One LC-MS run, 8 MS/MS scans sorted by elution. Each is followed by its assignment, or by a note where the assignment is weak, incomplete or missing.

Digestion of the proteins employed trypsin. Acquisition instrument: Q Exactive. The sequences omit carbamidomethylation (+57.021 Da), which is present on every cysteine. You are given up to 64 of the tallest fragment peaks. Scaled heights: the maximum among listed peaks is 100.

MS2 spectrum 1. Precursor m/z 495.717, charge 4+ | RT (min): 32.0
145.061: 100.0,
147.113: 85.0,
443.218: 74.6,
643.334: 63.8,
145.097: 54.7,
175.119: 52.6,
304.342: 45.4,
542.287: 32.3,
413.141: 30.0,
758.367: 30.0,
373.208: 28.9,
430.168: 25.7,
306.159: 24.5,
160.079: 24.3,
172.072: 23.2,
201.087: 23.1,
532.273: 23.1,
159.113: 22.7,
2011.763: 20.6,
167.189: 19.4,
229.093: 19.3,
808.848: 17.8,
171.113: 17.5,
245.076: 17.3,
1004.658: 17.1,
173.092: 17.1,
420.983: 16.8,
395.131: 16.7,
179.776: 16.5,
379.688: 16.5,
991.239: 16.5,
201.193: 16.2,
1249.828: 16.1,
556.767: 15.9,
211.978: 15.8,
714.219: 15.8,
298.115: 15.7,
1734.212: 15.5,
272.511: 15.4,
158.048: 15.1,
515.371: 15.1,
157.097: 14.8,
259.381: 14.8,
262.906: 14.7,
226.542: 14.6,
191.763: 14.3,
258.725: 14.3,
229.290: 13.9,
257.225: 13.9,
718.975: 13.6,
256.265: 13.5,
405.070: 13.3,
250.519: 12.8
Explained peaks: [(175.119, "y1 +R"), (306.159, "y2 +M"), (443.218, "y3 +H"), (542.287, "y4 +V"), (643.334, "y5 +T"), (556.767, "y10++"), (145.061, "b2 +SG"), (430.168, "b6"), (298.115, "b5-H2O"), (413.141, "b6-NH3"), (172.072, "GGG internal"), (229.093, "GGN internal")]
Possible peptides:
1. SGGGGNFGSM[Oxidation]SSTGHTVHMR, high
Explained intensity: 36%

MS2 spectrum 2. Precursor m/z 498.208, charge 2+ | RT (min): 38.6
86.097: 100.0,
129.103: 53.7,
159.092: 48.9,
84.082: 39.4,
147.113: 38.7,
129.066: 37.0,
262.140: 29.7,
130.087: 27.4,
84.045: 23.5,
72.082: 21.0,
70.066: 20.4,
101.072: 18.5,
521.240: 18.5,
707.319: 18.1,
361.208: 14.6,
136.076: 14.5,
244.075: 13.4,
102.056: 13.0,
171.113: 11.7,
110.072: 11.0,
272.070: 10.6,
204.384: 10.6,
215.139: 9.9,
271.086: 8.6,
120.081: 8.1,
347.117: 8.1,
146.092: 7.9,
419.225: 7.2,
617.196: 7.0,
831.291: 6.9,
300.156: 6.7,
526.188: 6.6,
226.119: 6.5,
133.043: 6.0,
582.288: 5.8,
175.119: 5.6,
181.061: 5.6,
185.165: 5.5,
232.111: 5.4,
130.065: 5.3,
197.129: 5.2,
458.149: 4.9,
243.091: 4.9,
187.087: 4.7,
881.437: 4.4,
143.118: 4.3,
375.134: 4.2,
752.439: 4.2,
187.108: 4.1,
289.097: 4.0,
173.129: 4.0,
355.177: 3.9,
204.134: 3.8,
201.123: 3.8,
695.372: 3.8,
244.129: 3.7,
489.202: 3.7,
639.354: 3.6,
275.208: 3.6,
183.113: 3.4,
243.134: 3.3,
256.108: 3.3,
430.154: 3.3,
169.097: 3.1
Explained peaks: [(147.113, "y1 +K"), (262.140, "y2 +D"), (361.208, "y3 +V"), (521.240, "y4 +C"), (707.319, "y5 +W"), (289.097, "b2 +QC"), (129.103, "y1-H2O"), (130.087, "y1-NH3"), (244.129, "y2-H2O"), (271.086, "b2-H2O"), (272.070, "b2-NH3"), (458.149, "b3-NH3"), (617.196, "b4-H2O"), (831.291, "b6-H2O"), (101.072, "a1"), (489.202, "parent-H2O++"), (375.134, "CVD internal"), (72.082, "imm. V"), (84.045, "imm. Q-NH3"), (84.082, "imm. K-NH3"), (133.043, "imm. C(cam)"), (159.092, "imm. W")]
Possible peptides:
1. QCWCVDK, high
Explained intensity: 51%

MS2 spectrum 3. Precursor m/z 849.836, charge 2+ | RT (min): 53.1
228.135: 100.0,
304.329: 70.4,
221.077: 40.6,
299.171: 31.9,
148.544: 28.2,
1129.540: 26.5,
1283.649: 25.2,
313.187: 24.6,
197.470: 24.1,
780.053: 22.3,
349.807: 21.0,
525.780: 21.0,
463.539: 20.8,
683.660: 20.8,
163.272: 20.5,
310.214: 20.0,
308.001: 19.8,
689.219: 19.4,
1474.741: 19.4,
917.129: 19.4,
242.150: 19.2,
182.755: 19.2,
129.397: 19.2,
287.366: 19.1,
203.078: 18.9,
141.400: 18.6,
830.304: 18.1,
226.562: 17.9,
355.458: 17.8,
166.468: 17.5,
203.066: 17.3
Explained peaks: [(221.077, "y2 +SD"), (228.135, "b3 +GAV"), (299.171, "b4 +A"), (203.066, "y2-H2O"), (242.150, "AVA internal")]
Possible peptides:
1. GAVALGGDDYGEEEDSD, low

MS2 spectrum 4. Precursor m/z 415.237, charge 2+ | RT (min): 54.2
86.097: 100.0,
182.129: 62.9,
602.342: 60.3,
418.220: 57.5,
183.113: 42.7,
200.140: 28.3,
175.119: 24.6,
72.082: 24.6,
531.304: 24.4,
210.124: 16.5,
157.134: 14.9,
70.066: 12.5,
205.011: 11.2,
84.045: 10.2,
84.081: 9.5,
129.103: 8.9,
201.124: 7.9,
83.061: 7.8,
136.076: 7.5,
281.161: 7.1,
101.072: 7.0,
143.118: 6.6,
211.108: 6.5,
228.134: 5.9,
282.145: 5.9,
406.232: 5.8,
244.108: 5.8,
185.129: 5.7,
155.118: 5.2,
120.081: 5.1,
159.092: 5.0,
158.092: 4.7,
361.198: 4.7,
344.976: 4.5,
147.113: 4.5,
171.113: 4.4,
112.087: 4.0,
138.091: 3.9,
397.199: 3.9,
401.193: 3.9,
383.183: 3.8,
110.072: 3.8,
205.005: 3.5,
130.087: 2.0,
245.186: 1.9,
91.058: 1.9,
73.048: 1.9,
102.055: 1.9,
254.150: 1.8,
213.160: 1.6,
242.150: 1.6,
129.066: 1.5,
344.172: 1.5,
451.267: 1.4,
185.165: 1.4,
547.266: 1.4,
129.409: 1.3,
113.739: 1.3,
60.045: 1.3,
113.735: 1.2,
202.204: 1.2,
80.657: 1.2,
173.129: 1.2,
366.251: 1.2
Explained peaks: [(175.119, "y1 +R"), (361.198, "y2 +W"), (418.220, "y3 +G"), (531.304, "y4 +L"), (602.342, "y5 +A"), (228.134, "b2 +QV"), (158.092, "y1-NH3"), (344.172, "y2-NH3"), (401.193, "y3-NH3"), (210.124, "b2-H2O"), (211.108, "b2-NH3"), (281.161, "b3-H2O"), (282.145, "b3-NH3"), (451.267, "b5-H2O"), (101.072, "a1"), (200.140, "a2"), (406.232, "parent-H2O++"), (143.118, "VA-CO internal"), (157.134, "AL-CO internal"), (171.113, "VA internal"), (185.129, "AL internal"), (242.150, "ALG internal"), (244.108, "GW internal"), (72.082, "imm. V"), (84.045, "imm. Q-NH3"), (86.097, "imm. L/I"), (112.087, "imm. R-NH3"), (159.092, "imm. W")]
Possible peptides:
1. QVALGWR, high
Explained intensity: 66%

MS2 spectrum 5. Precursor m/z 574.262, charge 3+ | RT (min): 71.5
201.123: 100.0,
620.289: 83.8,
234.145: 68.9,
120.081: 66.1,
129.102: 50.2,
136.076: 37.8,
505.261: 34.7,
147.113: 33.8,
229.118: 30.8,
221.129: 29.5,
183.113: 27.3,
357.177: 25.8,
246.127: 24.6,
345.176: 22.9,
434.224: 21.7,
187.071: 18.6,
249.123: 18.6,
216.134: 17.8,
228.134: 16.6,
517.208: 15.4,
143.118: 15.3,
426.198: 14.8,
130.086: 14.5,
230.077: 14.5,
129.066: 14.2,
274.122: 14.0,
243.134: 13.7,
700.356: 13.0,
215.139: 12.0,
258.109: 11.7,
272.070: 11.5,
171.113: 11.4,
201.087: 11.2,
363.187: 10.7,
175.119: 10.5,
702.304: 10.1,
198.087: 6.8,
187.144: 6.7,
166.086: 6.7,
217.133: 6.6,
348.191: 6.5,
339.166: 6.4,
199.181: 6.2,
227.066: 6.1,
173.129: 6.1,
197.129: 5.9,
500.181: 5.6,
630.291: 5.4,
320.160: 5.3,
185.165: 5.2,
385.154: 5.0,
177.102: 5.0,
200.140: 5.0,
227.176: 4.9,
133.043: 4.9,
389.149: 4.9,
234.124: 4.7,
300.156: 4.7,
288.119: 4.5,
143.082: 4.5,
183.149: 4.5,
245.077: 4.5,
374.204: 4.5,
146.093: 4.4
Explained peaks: -
Possible peptides: unknown

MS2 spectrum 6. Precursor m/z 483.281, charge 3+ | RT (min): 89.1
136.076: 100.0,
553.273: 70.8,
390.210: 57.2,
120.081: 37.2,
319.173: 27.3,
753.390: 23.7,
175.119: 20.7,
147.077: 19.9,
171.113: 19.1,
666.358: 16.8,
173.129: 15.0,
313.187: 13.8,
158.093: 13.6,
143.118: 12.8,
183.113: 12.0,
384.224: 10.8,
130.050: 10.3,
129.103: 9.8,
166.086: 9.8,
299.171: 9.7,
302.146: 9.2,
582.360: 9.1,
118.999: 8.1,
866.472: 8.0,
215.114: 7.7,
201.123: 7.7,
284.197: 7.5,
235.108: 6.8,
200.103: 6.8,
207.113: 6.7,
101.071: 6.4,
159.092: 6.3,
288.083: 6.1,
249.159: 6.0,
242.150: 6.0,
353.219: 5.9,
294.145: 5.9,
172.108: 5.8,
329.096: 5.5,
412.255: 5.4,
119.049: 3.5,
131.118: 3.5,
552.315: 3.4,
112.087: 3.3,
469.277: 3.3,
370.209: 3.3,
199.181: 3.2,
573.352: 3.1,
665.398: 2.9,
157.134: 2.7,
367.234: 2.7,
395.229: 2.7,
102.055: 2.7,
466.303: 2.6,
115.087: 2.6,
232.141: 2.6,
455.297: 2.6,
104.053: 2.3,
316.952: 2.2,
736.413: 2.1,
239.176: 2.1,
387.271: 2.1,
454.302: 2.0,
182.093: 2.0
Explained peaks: -
Possible peptides: no confident match

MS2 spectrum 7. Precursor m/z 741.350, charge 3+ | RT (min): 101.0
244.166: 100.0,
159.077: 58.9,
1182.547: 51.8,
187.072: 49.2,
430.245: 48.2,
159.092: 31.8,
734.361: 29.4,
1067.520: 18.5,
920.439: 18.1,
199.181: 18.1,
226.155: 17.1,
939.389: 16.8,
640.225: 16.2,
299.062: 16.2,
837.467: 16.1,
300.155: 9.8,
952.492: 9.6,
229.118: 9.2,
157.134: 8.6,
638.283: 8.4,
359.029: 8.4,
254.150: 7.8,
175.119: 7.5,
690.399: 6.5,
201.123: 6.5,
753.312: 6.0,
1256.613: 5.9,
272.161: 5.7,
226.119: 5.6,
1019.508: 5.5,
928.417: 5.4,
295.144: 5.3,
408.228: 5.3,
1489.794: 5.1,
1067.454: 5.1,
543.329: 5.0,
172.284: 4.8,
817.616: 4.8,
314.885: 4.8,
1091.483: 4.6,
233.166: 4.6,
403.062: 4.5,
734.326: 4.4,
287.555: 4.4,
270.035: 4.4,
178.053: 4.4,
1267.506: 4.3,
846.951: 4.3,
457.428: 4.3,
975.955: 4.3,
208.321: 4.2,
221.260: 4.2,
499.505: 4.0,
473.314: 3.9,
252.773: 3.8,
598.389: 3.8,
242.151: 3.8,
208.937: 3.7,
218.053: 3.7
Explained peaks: -
Possible peptides: none found

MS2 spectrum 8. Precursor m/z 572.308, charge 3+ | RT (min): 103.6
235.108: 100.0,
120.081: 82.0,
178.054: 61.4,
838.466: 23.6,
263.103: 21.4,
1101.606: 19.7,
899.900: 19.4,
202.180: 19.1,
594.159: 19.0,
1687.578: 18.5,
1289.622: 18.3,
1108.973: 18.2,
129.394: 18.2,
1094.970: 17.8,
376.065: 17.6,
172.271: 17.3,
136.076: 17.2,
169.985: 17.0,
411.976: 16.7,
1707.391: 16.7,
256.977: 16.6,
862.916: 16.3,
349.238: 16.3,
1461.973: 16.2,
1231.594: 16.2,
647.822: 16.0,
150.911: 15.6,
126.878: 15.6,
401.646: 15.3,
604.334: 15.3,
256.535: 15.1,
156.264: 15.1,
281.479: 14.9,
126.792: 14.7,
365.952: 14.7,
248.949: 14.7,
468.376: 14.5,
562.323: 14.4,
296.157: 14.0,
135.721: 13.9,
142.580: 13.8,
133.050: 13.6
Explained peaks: -
Possible peptides: unidentified